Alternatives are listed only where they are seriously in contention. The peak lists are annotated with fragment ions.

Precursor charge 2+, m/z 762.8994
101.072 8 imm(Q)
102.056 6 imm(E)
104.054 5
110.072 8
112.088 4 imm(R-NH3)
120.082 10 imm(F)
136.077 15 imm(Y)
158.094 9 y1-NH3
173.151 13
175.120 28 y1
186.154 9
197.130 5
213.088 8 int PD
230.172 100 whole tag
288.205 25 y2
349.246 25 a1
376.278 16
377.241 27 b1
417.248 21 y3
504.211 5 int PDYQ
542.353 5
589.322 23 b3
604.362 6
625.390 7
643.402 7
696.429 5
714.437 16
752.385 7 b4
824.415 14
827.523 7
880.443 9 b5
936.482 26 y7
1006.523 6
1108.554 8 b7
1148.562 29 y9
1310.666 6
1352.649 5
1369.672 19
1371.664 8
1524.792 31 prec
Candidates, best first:
1) (tmt)-FPDYQLDELR (high, 99%)
Modifications: a TMT 6/10/11-plex tag on the N-terminus
Molecular formula: C67[13C]4H106N15[15N]O21
Error: +1.3 ppm
Share of listed intensity explained: 72%
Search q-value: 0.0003
Residues whose order the peaks leave open: P2-D3, L6-D7

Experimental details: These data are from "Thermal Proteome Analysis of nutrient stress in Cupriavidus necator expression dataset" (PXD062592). The origin of the sample is Cupriavidus necator H16. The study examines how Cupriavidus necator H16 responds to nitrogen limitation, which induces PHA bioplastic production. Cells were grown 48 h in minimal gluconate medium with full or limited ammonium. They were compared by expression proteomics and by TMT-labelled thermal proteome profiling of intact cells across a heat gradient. Sample details: strain: H16; material: cells. Digestion was done with trypsin. Instrument used: Q Exactive. Fragment m/z values are singly charged equivalents where a charge could be assigned, and as recorded otherwise.